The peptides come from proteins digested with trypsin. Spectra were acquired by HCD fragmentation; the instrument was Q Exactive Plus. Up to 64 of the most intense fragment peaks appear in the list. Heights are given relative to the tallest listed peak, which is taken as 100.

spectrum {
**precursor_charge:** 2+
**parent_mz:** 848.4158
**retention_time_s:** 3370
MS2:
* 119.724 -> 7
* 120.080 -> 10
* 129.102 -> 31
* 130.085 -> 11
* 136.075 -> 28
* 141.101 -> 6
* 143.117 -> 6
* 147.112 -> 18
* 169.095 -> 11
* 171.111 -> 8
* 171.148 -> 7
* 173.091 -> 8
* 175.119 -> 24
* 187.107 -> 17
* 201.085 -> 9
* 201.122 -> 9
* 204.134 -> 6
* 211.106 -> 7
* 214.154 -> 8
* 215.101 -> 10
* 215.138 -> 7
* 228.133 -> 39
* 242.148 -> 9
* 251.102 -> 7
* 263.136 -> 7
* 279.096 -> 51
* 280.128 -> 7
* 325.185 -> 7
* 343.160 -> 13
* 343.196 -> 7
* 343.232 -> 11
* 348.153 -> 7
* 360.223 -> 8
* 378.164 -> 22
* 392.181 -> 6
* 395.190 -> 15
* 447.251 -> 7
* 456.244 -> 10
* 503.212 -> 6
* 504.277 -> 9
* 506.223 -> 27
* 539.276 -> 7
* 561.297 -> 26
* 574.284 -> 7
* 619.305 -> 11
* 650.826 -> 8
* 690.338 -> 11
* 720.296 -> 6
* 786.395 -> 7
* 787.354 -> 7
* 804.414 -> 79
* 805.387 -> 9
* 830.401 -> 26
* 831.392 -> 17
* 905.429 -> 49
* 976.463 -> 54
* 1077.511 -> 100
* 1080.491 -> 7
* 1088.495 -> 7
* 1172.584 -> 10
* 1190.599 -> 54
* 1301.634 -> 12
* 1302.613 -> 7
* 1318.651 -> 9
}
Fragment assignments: 147.11 (y1), 360.22 (y3), 447.25 (y4), 504.28 (y5), 561.30 (y6), 690.34 (y7), 905.43 (y9), 976.46 (y10), 1077.51 (y11), 1190.60 (y12), 1318.65 (y13), 279.10 (b2), 378.16 (b3), 506.22 (b4), 619.31 (b5), 129.10 (y1-18), 130.09 (y1-17), 343.20 (y3-17), 787.35 (y8-17), 1172.58 (y12-18), 1301.63 (y13-17), 650.83 (y13-18^2), 251.10 (a2), 173.09 (internal TA), 187.11 (internal DV-28), 214.15 (internal QL-28), 215.10 (internal DV), 215.14 (internal LT), 228.13 (internal VQ), 242.15 (internal QL), 343.16 (internal DVQ), 456.24 (internal DVQL), 136.08 (Imm-Y)
Best match: YDVQLTATNEGGSNVK (99%)
PTMs: none; Chemical formula: C71H114N20O28; Calculated monoisotopic mass: 1694.8111 Da; Error: +3.5 ppm; Matched intensity: 66%; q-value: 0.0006; Order taken from the database: Y1-D2, T8-N9, N14-V15